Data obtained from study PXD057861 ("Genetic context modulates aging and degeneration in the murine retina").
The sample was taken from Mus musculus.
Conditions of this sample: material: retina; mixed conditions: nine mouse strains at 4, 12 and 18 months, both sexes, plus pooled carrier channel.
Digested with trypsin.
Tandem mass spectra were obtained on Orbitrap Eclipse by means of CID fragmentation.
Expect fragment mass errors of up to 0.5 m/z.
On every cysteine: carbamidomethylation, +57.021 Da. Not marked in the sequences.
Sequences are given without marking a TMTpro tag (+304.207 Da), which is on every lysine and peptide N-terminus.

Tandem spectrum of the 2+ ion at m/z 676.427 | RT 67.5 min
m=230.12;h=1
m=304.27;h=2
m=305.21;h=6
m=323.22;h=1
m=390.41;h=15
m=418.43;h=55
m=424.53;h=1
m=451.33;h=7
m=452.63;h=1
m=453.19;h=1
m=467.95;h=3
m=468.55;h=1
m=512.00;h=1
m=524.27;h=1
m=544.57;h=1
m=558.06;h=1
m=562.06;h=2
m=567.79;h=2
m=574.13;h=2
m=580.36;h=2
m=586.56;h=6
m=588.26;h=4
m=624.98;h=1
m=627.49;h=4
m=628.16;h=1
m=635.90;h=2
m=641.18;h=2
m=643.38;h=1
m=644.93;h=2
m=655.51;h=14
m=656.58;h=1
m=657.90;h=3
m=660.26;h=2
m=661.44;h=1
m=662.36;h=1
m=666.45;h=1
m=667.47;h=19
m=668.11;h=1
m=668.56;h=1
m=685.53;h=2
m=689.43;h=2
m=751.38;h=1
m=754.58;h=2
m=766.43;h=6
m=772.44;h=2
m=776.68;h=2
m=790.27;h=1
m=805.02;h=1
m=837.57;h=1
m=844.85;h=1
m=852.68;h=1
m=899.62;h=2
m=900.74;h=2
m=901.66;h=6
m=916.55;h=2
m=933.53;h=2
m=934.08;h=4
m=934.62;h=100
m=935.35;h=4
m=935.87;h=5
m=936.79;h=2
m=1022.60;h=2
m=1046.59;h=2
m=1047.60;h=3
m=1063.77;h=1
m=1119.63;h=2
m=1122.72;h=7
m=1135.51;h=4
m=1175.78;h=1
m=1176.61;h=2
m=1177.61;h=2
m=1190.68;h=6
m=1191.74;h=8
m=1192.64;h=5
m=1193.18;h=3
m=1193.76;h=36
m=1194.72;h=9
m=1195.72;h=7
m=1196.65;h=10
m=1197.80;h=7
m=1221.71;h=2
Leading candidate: LPAVSEK
Confidence: 98%
Modified residues: only the fixed ones
Formula: C49[13C]14H108N10[15N]4O17
Calculated mass: 1350.8368 Da
Bonds covered: 3 of 6
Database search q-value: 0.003
Protein match: Pyruvate kinase PKM (Pkm, P52480)
Species: Mus musculus
Precursor neutral mass: 1350.839 Da
Fragment annotation: y6 (934.62); b1 (418.43); a1 (390.41); y1 (451.33); y4 (766.43); b6 (901.66); b3 (586.56); y6++ (467.95)